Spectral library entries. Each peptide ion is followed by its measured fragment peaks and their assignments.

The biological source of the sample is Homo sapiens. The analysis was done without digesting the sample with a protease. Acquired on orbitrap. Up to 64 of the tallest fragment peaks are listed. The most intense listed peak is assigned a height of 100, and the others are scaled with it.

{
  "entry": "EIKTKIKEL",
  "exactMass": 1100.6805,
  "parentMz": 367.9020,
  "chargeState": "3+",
  "msms": [[84.0431, 10, "imm(E-H2O)"], [84.0817, 37, "imm(K-NH3)"], [85.0657, 4], [86.0971, 85, "imm(L/I)"], [88.0400, 2], [102.0553, 9, "a1+"], [110.0718, 5], [120.0807, 2], [129.0663, 5], [129.1024, 100], [132.1021, 13, "y1+"], [136.0762, 10], [148.0604, 3], [156.0764, 3], [187.1075, 5], [195.1126, 2], [197.1287, 20], [197.1640, 1], [212.1390, 4, "internal KT-H2O"], [215.1393, 7, "a2+"], [220.5389, 2], [225.1232, 1, "b2-H2O+"], [230.1497, 4, "internal KT"], [240.1351, 4, "internal KE-H2O"], [242.1865, 9, "internal IK"], [243.1344, 5, "b2+"], [258.1448, 2, "internal KE"], [276.1553, 5], [334.2281, 1], [343.2349, 4, "a3+"], [353.2188, 5, "b3-H2O+"], [358.2446, 2, "internal KTK"], [361.8973, 3, "p-H2O+++"], [371.2295, 5, "b3+"], [389.2396, 12, "y3+"], [392.2296, 3], [418.2462, 1], [426.2718, 2], [436.2538, 5], [454.2662, 11, "b4-H2O+"], [456.3163, 2], [466.3035, 1], [471.3270, 2, "internal IKTK"], [502.3212, 5, "y4+"], [517.3304, 2], [582.3602, 7, "b5-H2O+"], [600.3667, 1, "b5+"], [618.3763, 2], [630.4153, 1, "y5+"], [677.4337, 3], [695.4468, 4, "b6-H2O+"], [731.4674, 2, "y6+"], [746.4774, 1], [823.5421, 8, "b7-H2O+"], [859.5596, 2, "y7+"], [934.5739, 3], [952.5797, 6, "b8-H2O+"], [970.5963, 17, "b8+"], [1037.6697, 5], [1065.6572, 2], [1101.6875, 11, "p+"]]
}
Estimated confidence: 0.95

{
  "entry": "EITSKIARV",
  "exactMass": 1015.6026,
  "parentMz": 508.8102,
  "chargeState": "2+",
  "msms": [[72.0815, 19, "imm(V)"], [74.0608, 15, "imm(T)"], [84.0450, 8, "imm(E-H2O)"], [84.0814, 13, "imm(K-NH3)"], [86.0972, 33, "imm(L/I)"], [87.0551, 2], [88.0397, 2], [101.0715, 3], [102.0555, 10, "a1+"], [110.0718, 10], [118.0859, 2, "y1+"], [120.0813, 11], [129.0657, 5], [129.1025, 40], [136.0754, 8], [145.0978, 9], [145.5675, 2], [161.0926, 3, "internal TS-CO"], [166.0530, 2], [166.0861, 2], [171.0754, 2, "internal TS-H2O"], [173.0923, 7], [178.0611, 2], [182.0811, 3], [183.1134, 2], [187.1081, 9], [189.0865, 5, "internal TS"], [195.0889, 11], [196.0947, 3], [197.1281, 16], [201.1230, 7], [215.1035, 2], [215.1395, 84, "a2+"], [216.1343, 5, "internal SK"], [218.2063, 6], [225.1236, 6, "b2-H2O+"], [229.1186, 3], [243.1341, 22, "b2+"], [246.1554, 2], [277.1180, 3], [294.1488, 1], [308.1589, 2], [317.1841, 3, "internal TSK"], [326.1707, 10, "b3-H2O+"], [333.1783, 2], [344.1799, 2, "b3+"], [345.2254, 15, "y3+"], [359.2430, 1], [381.1830, 3], [450.2690, 6, "b8++"], [458.3093, 36, "y4+"], [459.7746, 2], [491.2148, 2], [529.2932, 2], [574.3633, 1], [586.4055, 22, "y5+"], [654.3896, 3], [673.4363, 39, "y6+"], [675.4117, 6], [774.4830, 100, "y7+"], [802.4099, 2], [886.6421, 2], [998.5955, 32], [1016.6025, 17]]
}
Estimated confidence: 0.99

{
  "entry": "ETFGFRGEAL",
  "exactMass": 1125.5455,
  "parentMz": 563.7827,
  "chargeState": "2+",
  "msms": [[84.0449, 9, "imm(E-H2O)"], [86.0972, 61, "imm(L/I)"], [102.0556, 12, "a1+"], [104.0531, 5], [115.0864, 2], [120.0813, 100, "imm(F)"], [129.1023, 4], [132.1023, 49, "y1+"], [136.0760, 15], [140.0711, 18], [157.1337, 4], [158.0815, 8], [165.0547, 2], [167.0809, 4], [168.0647, 2], [182.0819, 9], [183.1138, 3], [185.0927, 20], [187.0708, 3, "internal GE"], [187.1072, 2], [195.0762, 6], [197.1287, 2], [201.1237, 4], [203.1033, 20, "a2+"], [203.1386, 20, "y2+"], [205.0980, 3, "internal FG"], [213.0873, 27, "b2-H2O+"], [215.1393, 7], [221.1287, 9], [229.1190, 2], [231.0980, 13, "b2+"], [314.1505, 4], [315.1773, 2], [342.1451, 7], [343.1726, 2, "internal RGE"], [360.1562, 7, "b3-H2O+"], [407.1957, 3], [417.1760, 7, "b4-H2O+"], [451.2306, 4], [519.2635, 2], [545.3075, 12, "y5+"], [547.2618, 9], [591.2351, 4], [618.2960, 10], [636.3007, 3], [692.3691, 19, "y6+"], [694.3247, 9], [720.3461, 5, "b6-H2O+"], [731.3850, 5, "y7-H2O+"], [749.3964, 87, "y7+"], [754.2990, 6], [765.3643, 6], [768.4360, 3], [777.3625, 2, "b7-H2O+"], [878.4218, 9], [879.4118, 4], [885.3403, 6], [896.4617, 77, "y8+"], [906.4120, 37, "b8-H2O+"], [924.4146, 7, "b8+"], [949.4514, 9], [977.4490, 19, "b9-H2O+"], [997.4955, 2, "y9+"], [1125.5547, 3]]
}
Estimated confidence: 0.99

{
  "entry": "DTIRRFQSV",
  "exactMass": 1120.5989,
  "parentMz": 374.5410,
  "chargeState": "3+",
  "msms": [[84.0453, 21, "imm(Q-NH3)"], [84.0819, 6], [86.0972, 31, "imm(L/I)"], [88.0397, 41, "a1+"], [91.0581, 8], [104.0531, 4], [110.0718, 21], [118.0868, 37, "y1+"], [120.0814, 27, "imm(F)"], [124.0762, 7], [126.0556, 8], [129.0661, 6], [129.1024, 16], [136.0764, 10], [141.1018, 6], [144.0659, 34], [159.1132, 11], [171.0768, 7], [183.1130, 5], [187.1084, 7, "y2-H2O+"], [187.1443, 5], [189.0876, 29, "a2+"], [197.1287, 4], [201.1243, 13], [205.1190, 10, "y2+"], [217.0823, 12, "b2+"], [337.2168, 5], [356.0715, 14], [358.0687, 16], [381.2253, 5], [387.7385, 5], [394.7271, 4], [395.2232, 10, "b6++"], [444.7590, 5, "y7-NH3++"], [446.2696, 4], [458.7598, 5], [479.7657, 7], [503.7891, 5], [571.0124, 4], [573.0066, 6], [575.0096, 8], [589.1526, 4], [642.3700, 12, "b5+"], [743.4307, 9], [770.4410, 8], [771.4301, 4, "b6-H2O+"], [772.4066, 4, "b6-NH3+"], [776.4128, 7], [806.4648, 18], [844.4822, 4], [861.5079, 17], [871.4913, 15], [889.5017, 36, "a7+"], [899.4742, 13], [905.5306, 26, "y7+"], [917.4978, 57, "b7+"], [941.4993, 10], [959.5117, 26], [969.4916, 7], [976.5364, 100, "a8+"], [986.5160, 23, "b8-H2O+"], [989.5533, 4, "y8-NH3+"], [1004.5215, 23, "b8+"], [1121.6110, 24, "p+"]]
}
Estimated confidence: 0.99

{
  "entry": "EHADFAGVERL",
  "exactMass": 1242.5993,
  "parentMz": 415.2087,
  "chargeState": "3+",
  "msms": [[86.0964, 38, "imm(L/I)"], [91.0579, 7], [102.0557, 6, "a1+"], [107.0493, 3], [110.0717, 22, "imm(H)"], [112.0874, 3, "imm(R-NH3)"], [115.0867, 9], [120.0813, 64, "imm(F)"], [129.1024, 49, "internal GV-CO"], [132.1019, 3, "y1+"], [136.0758, 44], [140.0706, 7], [143.0814, 7], [143.1185, 2], [157.0969, 7, "internal GV"], [163.0283, 2], [166.0861, 6], [175.1198, 2], [183.1128, 2], [185.0920, 11], [187.1076, 21], [201.1234, 3, "internal VE-CO"], [203.1022, 3], [213.0873, 6], [215.1396, 2], [218.4037, 8], [221.1038, 7], [229.1201, 3, "internal VE"], [249.0983, 18, "b2-H2O+"], [259.1873, 100], [267.1097, 15, "b2+"], [269.1264, 3], [271.1758, 5, "y2-NH3+"], [288.2024, 10, "y2+"], [293.0348, 2], [294.1824, 2], [304.1626, 12], [304.3522, 2], [320.1357, 3, "b3-H2O+"], [324.1299, 2, "internal HAD"], [338.1468, 6, "b3+"], [344.9768, 42], [352.1228, 3], [417.2459, 54, "y3+"], [433.0476, 3], [435.1644, 31, "b4-H2O+"], [442.2413, 2, "internal GVER"], [453.1727, 24, "b4+"], [459.2861, 3], [460.2514, 23], [461.1877, 3], [479.1899, 3], [516.3146, 12, "y4+"], [523.2493, 20], [554.2343, 4], [572.2446, 12, "a5+"], [573.3359, 88, "y5+"], [582.2340, 6, "b5-H2O+"], [600.2419, 37, "b5+"], [644.3660, 3], [686.3063, 11], [728.2970, 5, "b7+"], [917.2356, 2], [1243.5874, 27]]
}
Estimated confidence: 0.99